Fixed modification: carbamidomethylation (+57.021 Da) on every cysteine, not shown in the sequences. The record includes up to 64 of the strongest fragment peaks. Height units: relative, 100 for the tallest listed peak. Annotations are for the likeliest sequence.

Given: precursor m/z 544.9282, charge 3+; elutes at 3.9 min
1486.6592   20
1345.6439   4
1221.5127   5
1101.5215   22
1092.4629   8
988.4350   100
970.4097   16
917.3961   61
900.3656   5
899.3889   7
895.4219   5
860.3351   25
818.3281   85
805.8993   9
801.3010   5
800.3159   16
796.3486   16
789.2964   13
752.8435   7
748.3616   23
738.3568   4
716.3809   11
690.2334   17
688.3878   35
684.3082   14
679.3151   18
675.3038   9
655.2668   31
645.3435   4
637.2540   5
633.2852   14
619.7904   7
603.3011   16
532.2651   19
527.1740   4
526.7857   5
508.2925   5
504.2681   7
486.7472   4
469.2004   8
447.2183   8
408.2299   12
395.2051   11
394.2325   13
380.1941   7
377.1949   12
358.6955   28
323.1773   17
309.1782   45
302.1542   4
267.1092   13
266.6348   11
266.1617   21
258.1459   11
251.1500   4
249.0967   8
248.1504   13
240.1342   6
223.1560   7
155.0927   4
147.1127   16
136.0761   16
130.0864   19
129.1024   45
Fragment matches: y1 (147.1127), y4 (447.2183), y6 (655.2668), y7 (818.3281), y8 (917.3961), y9 (988.4350), y10 (1101.5215), y11^2 (619.7904), y12^2 (684.3082), y13^2 (748.3616), b2 (266.1617), b3 (395.2051), b4 (532.2651), b4^2 (266.6348), b5 (645.3435), b5^2 (323.1773), b6 (716.3809), b6^2 (358.6955), b7^2 (408.2299), b12^2 (679.3151), b13 (1486.6592), y1-H2O (129.1024), y1-NH3 (130.0864), y2-H2O (258.1459), y6-H2O (637.2540), y7-H2O (800.3159), y7-NH3 (801.3010), y8-H2O (899.3889), y8-NH3 (900.3656), y9-H2O (970.4097), y12-H2O^2 (675.3038), b2-H2O (248.1504), b3-H2O (377.1949), a4 (504.2681), a6 (688.3878), internal-HI-CO (223.1560), internal-EH-H2O (249.0967), internal-HI (251.1500), internal-EH (267.1092), internal-EHI (380.1941), imm. Y (136.0761)
Putative peptide: HKEHIAVYGEGNEK with a sodium ion in place of a proton (+21.982 Da); the site is not settled [0.90]
Protein's organism: Sordaria macrospora; Observed mass: 1631.763 Da

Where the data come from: Species sampled: Sordaria macrospora. Experimental condition: strain: R19027 (wild type); genotype: wild type; genome: PRJNA391581; material: mycelium; time: 7 days; medium: BMM liquid medium; method: trypsin digestion, pH 8. Peptides were generated by digestion with trypsin.